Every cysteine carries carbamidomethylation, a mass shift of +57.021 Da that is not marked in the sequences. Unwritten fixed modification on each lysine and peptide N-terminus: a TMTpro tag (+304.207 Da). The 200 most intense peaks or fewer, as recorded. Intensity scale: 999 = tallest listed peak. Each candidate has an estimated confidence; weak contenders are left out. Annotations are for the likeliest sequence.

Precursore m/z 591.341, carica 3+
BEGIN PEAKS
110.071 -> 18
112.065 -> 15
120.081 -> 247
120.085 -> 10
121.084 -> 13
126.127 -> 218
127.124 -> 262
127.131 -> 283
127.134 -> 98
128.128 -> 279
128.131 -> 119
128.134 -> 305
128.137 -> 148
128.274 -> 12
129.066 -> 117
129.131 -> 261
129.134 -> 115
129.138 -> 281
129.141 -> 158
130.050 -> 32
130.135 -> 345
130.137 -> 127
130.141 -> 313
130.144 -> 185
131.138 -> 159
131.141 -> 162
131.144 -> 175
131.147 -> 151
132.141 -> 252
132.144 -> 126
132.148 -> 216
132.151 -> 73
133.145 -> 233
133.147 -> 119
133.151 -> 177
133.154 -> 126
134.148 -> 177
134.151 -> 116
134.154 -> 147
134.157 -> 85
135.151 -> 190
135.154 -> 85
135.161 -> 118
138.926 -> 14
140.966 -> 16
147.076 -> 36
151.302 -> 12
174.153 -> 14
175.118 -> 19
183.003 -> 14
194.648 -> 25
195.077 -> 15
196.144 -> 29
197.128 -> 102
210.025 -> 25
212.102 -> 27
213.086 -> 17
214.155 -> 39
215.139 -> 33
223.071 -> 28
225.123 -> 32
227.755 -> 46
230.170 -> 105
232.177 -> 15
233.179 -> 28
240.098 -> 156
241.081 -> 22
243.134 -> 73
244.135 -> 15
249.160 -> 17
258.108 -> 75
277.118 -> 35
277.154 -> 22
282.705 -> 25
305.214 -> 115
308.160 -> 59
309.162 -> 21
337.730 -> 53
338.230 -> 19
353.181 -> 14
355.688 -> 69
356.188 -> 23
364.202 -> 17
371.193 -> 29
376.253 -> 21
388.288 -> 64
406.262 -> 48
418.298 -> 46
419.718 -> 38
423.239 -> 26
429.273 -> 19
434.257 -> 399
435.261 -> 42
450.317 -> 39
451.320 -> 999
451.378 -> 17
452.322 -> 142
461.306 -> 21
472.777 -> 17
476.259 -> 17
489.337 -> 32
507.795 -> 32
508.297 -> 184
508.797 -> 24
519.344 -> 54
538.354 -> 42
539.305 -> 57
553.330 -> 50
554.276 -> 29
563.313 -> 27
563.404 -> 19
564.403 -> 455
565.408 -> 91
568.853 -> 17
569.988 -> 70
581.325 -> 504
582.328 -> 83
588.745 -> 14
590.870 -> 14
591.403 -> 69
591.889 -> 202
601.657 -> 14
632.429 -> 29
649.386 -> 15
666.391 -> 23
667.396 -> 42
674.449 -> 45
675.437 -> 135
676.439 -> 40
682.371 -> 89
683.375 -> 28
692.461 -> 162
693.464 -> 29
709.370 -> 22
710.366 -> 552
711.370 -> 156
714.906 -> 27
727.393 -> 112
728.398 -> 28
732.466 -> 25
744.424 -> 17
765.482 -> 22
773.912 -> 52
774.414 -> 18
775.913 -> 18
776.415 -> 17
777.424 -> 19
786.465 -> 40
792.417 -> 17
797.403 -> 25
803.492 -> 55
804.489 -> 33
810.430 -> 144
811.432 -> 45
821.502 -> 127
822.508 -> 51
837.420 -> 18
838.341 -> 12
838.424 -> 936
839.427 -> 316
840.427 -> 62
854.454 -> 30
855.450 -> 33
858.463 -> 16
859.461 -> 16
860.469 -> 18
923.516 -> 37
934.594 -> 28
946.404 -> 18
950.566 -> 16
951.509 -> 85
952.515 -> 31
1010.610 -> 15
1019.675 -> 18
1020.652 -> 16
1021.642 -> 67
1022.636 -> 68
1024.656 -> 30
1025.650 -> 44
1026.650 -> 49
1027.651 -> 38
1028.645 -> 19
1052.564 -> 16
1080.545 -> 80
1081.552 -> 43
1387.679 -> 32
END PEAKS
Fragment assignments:
451.320 y1
838.424 b4
710.366 b3
581.325 b2
564.403 y2
434.257 b1
130.135 reporter ion
839.427 b4+i
130.141 reporter ion
128.134 reporter ion
127.131 reporter ion
129.138 reporter ion
128.128 reporter ion
127.124 reporter ion
129.131 reporter ion
132.141 reporter ion
120.081 imm(F)
133.145 reporter ion
126.127 reporter ion
132.148 reporter ion
135.151 reporter ion
130.144 reporter ion
134.148 reporter ion
133.151 reporter ion
131.144 reporter ion
692.461 y3
131.141 reporter ion
131.138 reporter ion
129.141 reporter ion
240.098 int(EQ-H2O)
711.370 b3+i
131.147 reporter ion
128.137 reporter ion
134.154 reporter ion
810.430 a4
452.322 y1+i
675.437 y3-NH3
821.502 y4
130.137 reporter ion
132.144 reporter ion
133.154 reporter ion
128.131 reporter ion
133.147 reporter ion
135.161 reporter ion
134.151 reporter ion
129.134 reporter ion
305.214 whole tag
127.134 reporter ion
565.408 y2+i
682.371 a3
134.157 reporter ion
951.509 b5
135.154 reporter ion
582.328 b2+i
1080.545 b6
258.108 int(EQ)
243.134 int(IE)
132.151 reporter ion
840.427 b4+2i
803.492 y4-H2O
822.508 y4+i
553.330 a2
406.262 a1
674.449 y3-H2O
811.432 a4+i
1081.552 b6+i
435.261 b1+i
676.439 y3-NH3+i
923.516 a5
277.118 int(FE)
215.139 int(IE-CO)
804.489 y4-H2O+i
225.123 int(IE-H2O)
952.515 b5+i
693.464 y3+i
371.193 int(EQI)
683.375 a3+i
934.594 y5
563.313 b2-H2O
282.705 y2²⁺
1052.564 a6
244.135 int(IE)+i
353.181 int(EQI-H2O)
121.084 imm(F)+i
What it could be: {"EFEQIEQLK": "99%"}
Matched intensity: 79%
Cleavages seen: 8 of 8
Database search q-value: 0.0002
Source protein: Embigin (EMB, Q6PCB8)
Position in protein: 297-305
Observed mass: 1771.001 Da

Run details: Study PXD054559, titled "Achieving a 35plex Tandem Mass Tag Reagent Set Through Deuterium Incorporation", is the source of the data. The sample under study is from Homo sapiens. Protease: trypsin. For these spectra the fragmentation method was HCD.